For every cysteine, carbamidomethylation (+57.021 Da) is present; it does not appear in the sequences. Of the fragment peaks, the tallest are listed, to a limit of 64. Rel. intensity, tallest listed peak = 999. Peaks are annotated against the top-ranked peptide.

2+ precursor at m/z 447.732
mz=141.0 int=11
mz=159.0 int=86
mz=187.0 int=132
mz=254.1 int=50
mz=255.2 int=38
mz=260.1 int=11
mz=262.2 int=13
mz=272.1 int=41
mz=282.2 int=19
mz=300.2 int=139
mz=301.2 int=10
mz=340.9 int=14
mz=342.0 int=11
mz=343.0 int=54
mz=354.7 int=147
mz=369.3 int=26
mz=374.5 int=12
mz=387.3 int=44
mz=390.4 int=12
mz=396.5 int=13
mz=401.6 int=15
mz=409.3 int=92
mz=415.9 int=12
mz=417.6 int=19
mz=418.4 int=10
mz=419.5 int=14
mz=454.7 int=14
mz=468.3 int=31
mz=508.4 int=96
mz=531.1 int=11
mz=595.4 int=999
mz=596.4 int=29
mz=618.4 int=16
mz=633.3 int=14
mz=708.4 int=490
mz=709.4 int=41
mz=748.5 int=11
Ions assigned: 595.4 -> y5; 708.4 -> y6; 354.7 -> y6^2; 300.2 -> b3; 187.0 -> b2; 508.4 -> y4; 409.3 -> y3; 159.0 -> a2; 387.3 -> b4; 709.4 -> y6 iso1; 272.1 -> a3; 468.3 -> b5-H2O; 596.4 -> y5 iso1; 369.3 -> b4-H2O
Best hit: DAISVFDK, probability 99%
Explained intensity: 86%; Bonds covered: 4 of 7; Species: Mesomycoplasma hyopneumoniae; Measured neutral mass: 893.449 Da; Order not shown by the fragments: D1-A2, F6-K8

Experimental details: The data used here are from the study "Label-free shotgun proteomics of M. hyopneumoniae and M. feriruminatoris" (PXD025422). Species listed for the study: Mesomycoplasma hyopneumoniae 232 and Mycoplasma feriruminatoris. Sample details: strain: 232; material: cells; medium: Hayflick medium without glucose with 0.5% sodium pyruvate; time: 48 h growth. The enzyme used for digestion was trypsin. Acquisition details: instrument LTQ Orbitrap Velos, fragmentation CID. Low-resolution MS/MS; allow 0.5 m/z on fragment masses.